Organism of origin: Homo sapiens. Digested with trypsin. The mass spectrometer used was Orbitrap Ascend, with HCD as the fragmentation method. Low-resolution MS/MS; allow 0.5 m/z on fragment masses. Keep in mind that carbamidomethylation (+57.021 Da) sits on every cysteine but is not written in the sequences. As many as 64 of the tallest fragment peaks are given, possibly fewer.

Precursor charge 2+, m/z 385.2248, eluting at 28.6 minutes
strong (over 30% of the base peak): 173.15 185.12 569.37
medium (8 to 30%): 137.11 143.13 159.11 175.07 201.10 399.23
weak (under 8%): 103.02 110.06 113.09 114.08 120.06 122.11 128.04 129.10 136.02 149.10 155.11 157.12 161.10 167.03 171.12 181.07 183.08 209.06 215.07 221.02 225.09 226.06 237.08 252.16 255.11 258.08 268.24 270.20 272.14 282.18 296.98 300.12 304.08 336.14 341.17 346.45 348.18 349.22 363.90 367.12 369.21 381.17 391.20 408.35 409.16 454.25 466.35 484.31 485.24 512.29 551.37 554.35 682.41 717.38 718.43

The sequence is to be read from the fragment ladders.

The neutral mass calculated from the precursor m/z 385.2248 and charge 2+ is 768.435 Da.

y series, C-terminal residue first, counted from water plus a proton (19.018):
y 185.12: +166.10 = an unread stretch
y 300.12: +115.00 = D
y 399.23: +99.11 = V
y 512.29: +113.06 = L/I
y 569.37: +57.08 = G
y 682.41: +113.04 = L/I
MH+ - last y ion: 87.03 = S

Stepping through the b ions from the N-terminus, beginning from a proton (1.007):
b2 201.10: +200.09 = tentatively A + E, or L/I + S, or T + V, order unknown
b3 258.08: +56.98 = G

So far the sequence reads SLGLVD[gap 166.10], with masses in place of the unread parts. Mass does not tell L from I, so L stands for either.

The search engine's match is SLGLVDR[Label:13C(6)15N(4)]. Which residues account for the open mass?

The gap of 166.10 is R[Label:13C(6)15N(4)], calculated 166.109.
Whole peptide: calculated 768.437 Da, measured 768.435.

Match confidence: 99%
Peak labels:
* 569.37 = y_5
* 173.15 = a_2
* 185.12 = y_1
* 399.23 = y_3
* 201.10 = b_2
* 512.29 = y_4
* 381.17 = y_3-H2O
* 258.08 = b_3
* 300.12 = y_2
* 551.37 = y_5-H2O
* 183.08 = b_2-H2O
* 682.41 = y_6